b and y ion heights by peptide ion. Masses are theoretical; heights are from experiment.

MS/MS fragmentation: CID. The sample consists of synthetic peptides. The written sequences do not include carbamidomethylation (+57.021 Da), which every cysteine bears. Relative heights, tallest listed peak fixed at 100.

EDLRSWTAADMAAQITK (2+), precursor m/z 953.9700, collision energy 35
489.303[1%] = y4;
560.340[2%] = y5;
631.377[2%] = y6;
674.304[1%] = b12++;
709.822[2%] = b13++;
762.418[8%] = y7;
773.851[1%] = b14++;
787.373[2%] = b6;
830.393[2%] = b15++;
831.935[100%] = y15++;
877.445[2%] = y8;
880.917[3%] = b16++;
888.421[3%] = b7;
889.449[5%] = y16++;
1019.519[1%] = y10;
1030.495[2%] = b9;
1120.567[1%] = y11;
1145.522[9%] = b10;
1276.563[2%] = b11;
1347.600[2%] = b12;
1393.678[1%] = y13;
1418.637[3%] = b13;
1546.695[2%] = b14;
1659.780[2%] = b15

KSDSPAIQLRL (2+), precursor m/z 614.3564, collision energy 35
216.134[4%] = b2;
288.203[6%] = y2;
331.161[22%] = b3;
357.237[1%] = y6++;
401.287[14%] = y3;
405.763[5%] = y7++;
418.193[8%] = b4;
449.279[2%] = y8++;
515.246[1%] = b5;
529.346[29%] = y4;
548.809[28%] = b10++;
550.309[1%] = y10++;
586.283[5%] = b6;
642.430[13%] = y5;
699.367[13%] = b7;
713.467[11%] = y6;
810.520[100%] = y7;
827.426[5%] = b8;
897.552[81%] = y8;
940.510[5%] = b9;
1012.579[37%] = y9;
1099.611[80%] = y10

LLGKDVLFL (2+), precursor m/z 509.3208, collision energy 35
227.175[29%] = b2;
279.170[39%] = y2;
370.239[1%] = b7++;
392.254[5%] = y3;
396.237[2%] = y7++;
412.292[4%] = b4;
443.773[55%] = b8++;
452.779[5%] = y8++;
491.323[12%] = y4;
527.319[2%] = b5;
626.387[9%] = b6;
734.445[1%] = y6;
739.471[60%] = b7;
791.466[100%] = y7;
886.540[44%] = b8;
904.550[5%] = y8

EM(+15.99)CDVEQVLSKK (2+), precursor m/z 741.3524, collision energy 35
362.240[50%] = y3;
475.324[50%] = y4;
574.392[33%] = y5;
603.313[83%] = y10++;
651.211[33%] = b5;
676.831[50%] = y11++;
702.451[83%] = y6;
831.493[100%] = y7;
930.562[83%] = y8;
1045.589[33%] = y9;
1120.465[17%] = b9;
1205.620[67%] = y10

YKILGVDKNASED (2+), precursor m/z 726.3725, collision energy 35
292.166[27%] = b2;
332.151[1%] = y6++;
337.715[2%] = b6++;
350.119[8%] = y3;
389.664[3%] = y7++;
395.229[1%] = b7++;
405.250[33%] = b3;
421.157[5%] = y4;
459.276[5%] = b8++;
516.298[5%] = b9++;
518.334[42%] = b4;
524.251[2%] = y10++;
535.199[4%] = y5;
551.816[10%] = b10++;
575.355[15%] = b5;
580.793[8%] = y11++;
595.332[26%] = b11++;
644.841[27%] = y12++;
659.854[79%] = b12++;
663.294[46%] = y6;
674.424[52%] = b6;
778.321[50%] = y7;
789.451[31%] = b7;
877.390[21%] = y8;
917.545[16%] = b8;
934.411[100%] = y9;
1031.588[6%] = b9;
1047.495[65%] = y10;
1102.625[28%] = b10;
1160.579[62%] = y11;
1189.658[12%] = b11

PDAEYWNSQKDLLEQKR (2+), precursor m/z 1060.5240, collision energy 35
413.167[4%] = b4;
431.272[7%] = y3;
560.315[8%] = y4;
576.230[4%] = b5;
673.399[8%] = y5;
679.873[1%] = y11++;
762.309[4%] = b6;
772.913[6%] = y12++;
786.483[41%] = y6;
845.391[4%] = b14++;
854.444[23%] = y13++;
876.352[4%] = b7;
901.510[24%] = y7;
918.966[4%] = y14++;
954.484[100%] = y15++;
963.384[2%] = b8;
973.468[1%] = b16++;
1011.998[12%] = y16++;
1029.605[15%] = y8;
1091.443[2%] = b9;
1157.664[9%] = y9;
1219.538[6%] = b10;
1244.696[18%] = y10;
1334.565[18%] = b11;
1358.739[22%] = y11;
1447.649[4%] = b12;
1544.818[16%] = y12;
1560.733[6%] = b13;
1689.776[5%] = b14;
1707.881[4%] = y13;
1817.834[2%] = b15;
1945.929[8%] = b16

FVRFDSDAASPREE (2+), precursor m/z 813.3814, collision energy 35
403.245[5%] = b3;
530.257[10%] = y4;
550.314[1%] = b4;
612.262[2%] = y11++;
617.289[7%] = y5;
665.341[52%] = b5;
675.333[13%] = b12++;
688.326[5%] = y6;
690.313[3%] = y12++;
739.855[17%] = b13++;
752.373[3%] = b6;
759.363[100%] = y7;
867.400[85%] = b7;
874.390[3%] = y8;
938.437[4%] = b8;
961.422[46%] = y9;
1009.474[9%] = b9;
1076.449[7%] = y10;
1096.506[15%] = b10;
1223.517[10%] = y11